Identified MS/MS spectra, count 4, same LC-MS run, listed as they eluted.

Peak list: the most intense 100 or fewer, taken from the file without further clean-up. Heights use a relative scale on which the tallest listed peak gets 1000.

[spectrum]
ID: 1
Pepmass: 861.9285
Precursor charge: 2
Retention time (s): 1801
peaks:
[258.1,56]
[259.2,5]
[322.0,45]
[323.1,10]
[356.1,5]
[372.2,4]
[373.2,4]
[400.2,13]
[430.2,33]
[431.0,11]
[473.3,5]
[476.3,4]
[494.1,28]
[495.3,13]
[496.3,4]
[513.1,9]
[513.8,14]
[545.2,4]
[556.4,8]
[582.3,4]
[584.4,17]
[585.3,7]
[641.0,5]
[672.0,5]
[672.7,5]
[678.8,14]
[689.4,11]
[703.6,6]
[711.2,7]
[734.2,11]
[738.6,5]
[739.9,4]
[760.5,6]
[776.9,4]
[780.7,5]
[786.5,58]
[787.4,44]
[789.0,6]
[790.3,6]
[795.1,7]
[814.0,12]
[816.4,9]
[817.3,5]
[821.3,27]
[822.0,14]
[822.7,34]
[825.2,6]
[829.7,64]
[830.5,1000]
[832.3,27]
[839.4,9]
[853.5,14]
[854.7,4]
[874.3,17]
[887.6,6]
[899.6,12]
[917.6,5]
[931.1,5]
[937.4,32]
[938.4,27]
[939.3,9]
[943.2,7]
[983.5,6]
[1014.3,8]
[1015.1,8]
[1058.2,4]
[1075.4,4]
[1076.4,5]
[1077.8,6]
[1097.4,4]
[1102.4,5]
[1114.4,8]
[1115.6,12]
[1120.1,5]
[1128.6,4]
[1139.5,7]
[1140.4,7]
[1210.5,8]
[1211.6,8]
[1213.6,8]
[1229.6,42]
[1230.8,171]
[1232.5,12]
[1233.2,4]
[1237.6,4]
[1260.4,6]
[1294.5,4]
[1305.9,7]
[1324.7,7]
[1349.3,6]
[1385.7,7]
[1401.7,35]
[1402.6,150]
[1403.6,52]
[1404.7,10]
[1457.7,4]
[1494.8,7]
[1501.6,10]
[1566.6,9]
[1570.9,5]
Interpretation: (+229.16)-GLLASDLNTDGDM(+15.99)R (90%)
Modifications: a TMT 6/10/11-plex tag on the N-terminus and oxidation on M13
Formula: C67[13C]4H120N19[15N]O27S
Precursor mass error: -1.9 ppm
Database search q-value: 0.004
Protein: Transcriptional repressor p66-alpha (GATAD2A, Q86YP4)
Residues: 34-47
Precursor neutral mass: 1721.842 Da
Labelled peaks:
- 786.5: b6
- 322.0: y2
- 1229.6: b10
- 1401.7: b12
- 937.4: y8
- 494.1: y4

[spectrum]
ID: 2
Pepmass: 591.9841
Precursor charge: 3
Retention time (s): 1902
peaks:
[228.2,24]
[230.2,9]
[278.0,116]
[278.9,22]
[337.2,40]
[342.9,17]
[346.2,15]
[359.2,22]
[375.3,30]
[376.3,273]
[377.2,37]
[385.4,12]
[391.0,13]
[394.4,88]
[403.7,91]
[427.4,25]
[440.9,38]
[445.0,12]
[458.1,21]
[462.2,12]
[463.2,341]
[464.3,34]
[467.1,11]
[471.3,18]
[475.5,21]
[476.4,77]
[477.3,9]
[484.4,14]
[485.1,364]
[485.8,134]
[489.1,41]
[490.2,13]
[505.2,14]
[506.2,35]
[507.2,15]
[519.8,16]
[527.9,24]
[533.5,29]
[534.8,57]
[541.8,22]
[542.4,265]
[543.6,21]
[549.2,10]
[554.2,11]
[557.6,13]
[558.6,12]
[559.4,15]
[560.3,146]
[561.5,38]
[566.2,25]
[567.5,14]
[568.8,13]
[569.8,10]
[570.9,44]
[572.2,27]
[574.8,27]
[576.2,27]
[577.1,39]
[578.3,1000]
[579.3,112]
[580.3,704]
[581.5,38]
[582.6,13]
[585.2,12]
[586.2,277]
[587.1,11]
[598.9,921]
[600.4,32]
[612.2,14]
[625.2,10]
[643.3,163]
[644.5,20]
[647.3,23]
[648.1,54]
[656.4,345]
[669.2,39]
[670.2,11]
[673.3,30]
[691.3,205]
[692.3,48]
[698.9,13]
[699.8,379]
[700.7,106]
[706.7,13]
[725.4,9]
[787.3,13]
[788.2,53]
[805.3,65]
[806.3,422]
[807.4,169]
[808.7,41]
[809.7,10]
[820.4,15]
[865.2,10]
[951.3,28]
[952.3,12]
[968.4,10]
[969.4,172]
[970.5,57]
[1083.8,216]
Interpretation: (+229.16)-EVGGAYYNLDSK(+229.16) (99%)
Modifications: a TMT 6/10/11-plex tag on the N-terminus and a TMT 6/10/11-plex tag on K12
Formula: C74[13C]8H126N16[15N]2O25
Precursor mass error: -2.6 ppm
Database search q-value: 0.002
Protein: Josephin-1 (JOSD1, Q15040)
Residues: 145-156
Precursor neutral mass: 1772.930 Da
Labelled peaks:
- 578.3: y3
- 598.9: b9^2+
- 806.3: b6
- 699.8: b11^2+
- 485.1: b7^2+ or y6^2+
- 656.4: b10^2+
- 463.2: y2
- 586.2: precursor-H2O^3+
- 376.3: y1
- 542.4: b8^2+
- 691.3: y4
- 969.4: b7
- 807.4: b6 M+1
- 643.3: b5
- 560.3: y3-H2O
- 579.3: y3 M+1
- 403.7: b6^2+
- 805.3: y5
- 970.5: b7 M+1
- 692.3: y4 M+1
- 561.5: y3-H2O M+1
- 377.2: y1 M+1
- 464.3: y2 M+1
- 673.3: y4-H2O
- 572.2: b4
- 566.2: y7^2+
- 458.1: b2
- 644.5: b5 M+1

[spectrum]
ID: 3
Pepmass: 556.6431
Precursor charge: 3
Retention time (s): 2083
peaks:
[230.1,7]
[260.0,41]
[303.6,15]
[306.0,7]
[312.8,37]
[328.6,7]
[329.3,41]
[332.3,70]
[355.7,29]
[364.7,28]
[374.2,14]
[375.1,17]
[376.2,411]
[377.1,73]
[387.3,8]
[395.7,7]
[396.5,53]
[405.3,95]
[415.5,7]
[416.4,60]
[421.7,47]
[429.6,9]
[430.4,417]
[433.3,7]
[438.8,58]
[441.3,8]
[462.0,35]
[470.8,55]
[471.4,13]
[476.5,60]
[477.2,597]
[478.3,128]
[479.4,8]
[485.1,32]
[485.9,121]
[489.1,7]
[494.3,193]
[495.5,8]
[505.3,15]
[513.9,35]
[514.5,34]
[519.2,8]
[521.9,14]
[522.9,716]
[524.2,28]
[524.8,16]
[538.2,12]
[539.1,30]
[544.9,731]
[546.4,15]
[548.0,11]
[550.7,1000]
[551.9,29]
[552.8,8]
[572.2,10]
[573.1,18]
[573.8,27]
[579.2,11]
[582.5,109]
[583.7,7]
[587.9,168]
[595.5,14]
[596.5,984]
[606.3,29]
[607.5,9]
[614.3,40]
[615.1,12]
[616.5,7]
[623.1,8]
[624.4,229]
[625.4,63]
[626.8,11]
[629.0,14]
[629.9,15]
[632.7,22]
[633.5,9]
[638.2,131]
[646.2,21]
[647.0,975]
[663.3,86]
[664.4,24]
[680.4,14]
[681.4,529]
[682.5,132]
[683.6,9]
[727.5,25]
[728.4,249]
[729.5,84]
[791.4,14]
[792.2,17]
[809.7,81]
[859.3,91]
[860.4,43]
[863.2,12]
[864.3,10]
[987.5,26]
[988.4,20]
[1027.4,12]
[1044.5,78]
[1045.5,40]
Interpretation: (+229.16)-VSPTNMQGFTK(+229.16) (99%)
Modifications: a TMT 6/10/11-plex tag on the N-terminus and a TMT 6/10/11-plex tag on K11
Formula: C68[13C]8H124N16[15N]2O21S
Precursor mass error: -2.6 ppm
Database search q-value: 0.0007
Protein: Histone deacetylase 3 (HDAC3, O15379)
Residues: 73-83
Precursor neutral mass: 1666.907 Da
Labelled peaks:
- 550.7: precursor-H2O^3+
- 596.5: b9^2+
- 647.0: b10^2+
- 522.9: b8^2+
- 477.2: y2
- 681.4: y4
- 430.4: b6^2+
- 376.2: y1
- 728.4: b5
- 624.4: y3
- 494.3: b7^2+
- 682.5: y4 M+1
- 638.2: b10-H2O^2+ or b10-NH3^2+
- 478.3: y2 M+1
- 405.3: y5^2+
- 859.3: b6
- 663.3: y4-H2O
- 729.5: b5 M+1
- 1044.5: b8
- 377.1: y1 M+1
- 625.4: y3 M+1
- 470.8: y6^2+
- 860.4: b6 M+1
- 329.3: b1
- 614.3: b4
- 1045.5: b8 M+1
- 312.8: y3^2+
- 513.9: b8-H2O^2+
- 606.3: y3-H2O
- 355.7: b5-H2O^2+
- 364.7: b5^2+
- 987.5: b7
- 988.4: b7 M+1
- 615.1: b4 M+1

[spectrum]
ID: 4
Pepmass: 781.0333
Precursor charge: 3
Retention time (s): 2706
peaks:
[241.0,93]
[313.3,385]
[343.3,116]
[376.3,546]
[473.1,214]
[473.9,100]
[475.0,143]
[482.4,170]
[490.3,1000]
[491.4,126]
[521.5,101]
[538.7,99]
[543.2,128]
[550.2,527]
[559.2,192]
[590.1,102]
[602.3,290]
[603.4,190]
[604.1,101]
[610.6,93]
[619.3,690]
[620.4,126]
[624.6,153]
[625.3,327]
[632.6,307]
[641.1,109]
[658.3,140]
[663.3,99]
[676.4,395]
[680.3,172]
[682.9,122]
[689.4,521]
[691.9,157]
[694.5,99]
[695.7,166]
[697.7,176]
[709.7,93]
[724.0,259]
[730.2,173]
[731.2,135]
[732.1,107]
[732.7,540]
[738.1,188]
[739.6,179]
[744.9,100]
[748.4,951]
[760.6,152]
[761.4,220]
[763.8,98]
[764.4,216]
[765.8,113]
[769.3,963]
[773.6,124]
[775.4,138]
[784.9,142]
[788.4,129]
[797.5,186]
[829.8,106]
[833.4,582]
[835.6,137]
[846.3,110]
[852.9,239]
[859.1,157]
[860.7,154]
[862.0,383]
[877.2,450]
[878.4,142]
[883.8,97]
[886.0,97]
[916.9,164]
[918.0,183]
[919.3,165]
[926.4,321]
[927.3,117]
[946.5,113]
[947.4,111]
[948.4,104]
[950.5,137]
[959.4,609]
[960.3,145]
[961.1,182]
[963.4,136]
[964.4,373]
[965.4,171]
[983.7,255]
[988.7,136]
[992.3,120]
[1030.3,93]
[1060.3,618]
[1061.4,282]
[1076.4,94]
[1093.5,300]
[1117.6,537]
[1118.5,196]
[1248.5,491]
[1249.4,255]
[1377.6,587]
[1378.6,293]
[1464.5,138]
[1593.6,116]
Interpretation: (+229.16)-LAEDDWTGMESEEENK(+229.16) (99%)
Modifications: a TMT 6/10/11-plex tag on the N-terminus and a TMT 6/10/11-plex tag on K16
Formula: C93[13C]8H155N21[15N]2O38S
Precursor mass error: -2.2 ppm
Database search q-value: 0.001
Protein: Snurportin-1 (SNUPN, O95149)
Residues: 65-80
Precursor neutral mass: 2340.078 Da
Labelled peaks:
- 490.3: y2
- 748.4: y4
- 619.3: y3
- 1060.3: b7
- 959.4: b6
- 1377.6: b10
- 376.3: y1
- 732.7: b11^2+
- 1117.6: b8
- 550.2: b8-H2O^2+
- 689.4: b10^2+
- 1248.5: b9
- 862.0: b13^2+
- 964.4: y6
- 926.4: b14^2+
- 1093.5: y7
- 1378.6: b10 M+1
- 1061.4: b7 M+1
- 983.7: b15^2+
- 1249.4: b9 M+1
- 852.9: b13-H2O^2+
- 1118.5: b8 M+1
- 559.2: b8^2+
- 797.5: b12^2+
- 680.3: b10-H2O^2+
- 965.4: y6 M+1
- 691.9: y10^2+
- 960.3: b6 M+1
- 784.9: y11^2+
- 658.3: b4
- 788.4: b12-H2O^2+
- 543.2: b3
- 620.4: y3 M+1
- 491.4: y2 M+1
- 1593.6: b12
- 343.3: b1

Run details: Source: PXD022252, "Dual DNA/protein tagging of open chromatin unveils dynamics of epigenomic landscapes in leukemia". Sample organism: Homo sapiens. Recorded for this sample: material: nuclear lysate; extract: streptavidin enrichment of biotin-tagged chromatin proteins. Protein cleavage by trypsin. Acquisition: CID on LTQ Orbitrap. Low-resolution MS/MS; allow 0.5 m/z on fragment masses.